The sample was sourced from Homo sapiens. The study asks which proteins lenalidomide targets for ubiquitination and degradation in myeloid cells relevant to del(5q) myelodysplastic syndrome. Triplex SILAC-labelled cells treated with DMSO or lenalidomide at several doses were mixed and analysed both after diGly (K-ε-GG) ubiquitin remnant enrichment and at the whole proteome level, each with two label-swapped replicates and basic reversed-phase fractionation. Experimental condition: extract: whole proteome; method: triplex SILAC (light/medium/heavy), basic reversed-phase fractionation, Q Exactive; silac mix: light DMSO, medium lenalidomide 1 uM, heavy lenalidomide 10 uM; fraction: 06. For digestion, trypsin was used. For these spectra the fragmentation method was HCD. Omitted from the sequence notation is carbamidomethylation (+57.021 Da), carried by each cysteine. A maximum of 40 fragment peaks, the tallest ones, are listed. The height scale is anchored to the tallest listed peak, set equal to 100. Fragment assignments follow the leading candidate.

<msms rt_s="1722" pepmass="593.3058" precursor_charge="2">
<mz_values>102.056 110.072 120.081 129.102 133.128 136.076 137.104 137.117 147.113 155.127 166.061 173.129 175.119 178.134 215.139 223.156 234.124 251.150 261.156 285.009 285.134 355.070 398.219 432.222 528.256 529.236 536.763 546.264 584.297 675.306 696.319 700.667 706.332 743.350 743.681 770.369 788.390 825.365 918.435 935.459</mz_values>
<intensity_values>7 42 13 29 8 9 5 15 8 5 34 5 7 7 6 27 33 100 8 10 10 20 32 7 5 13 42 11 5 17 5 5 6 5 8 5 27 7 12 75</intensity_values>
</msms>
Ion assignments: 147.113 y1 +K; 261.156 y2 +N; 432.222 y4 +GN; 546.264 y5 +N; 675.306 y6 +E; 788.390 y7 +L; 935.459 y8 +F; 536.763 y9 2+ +H; 251.150 b2 +LH; 398.219 b3 +F; 129.102 y1-H2O; 529.236 y5-NH3; 918.435 y8-NH3; 223.156 a2; 584.297 parent-H2O 2+; 285.134 int HF; 102.056 imm(E); 110.072 imm(H); 120.081 imm(F)
Suggested sequence: LHFLENGNNK
Reliability: 0.99
Modified residues: none; Formula: C52H80N16O16; Monoisotopic mass: 1184.5938 Da; Explained intensity: 70%; Bond coverage: 8 of 9; From protein: Kinesin-like protein KIF14 (KIF14, Q15058); Residues: 1396-1405; Order not shown by the fragments: G7-N8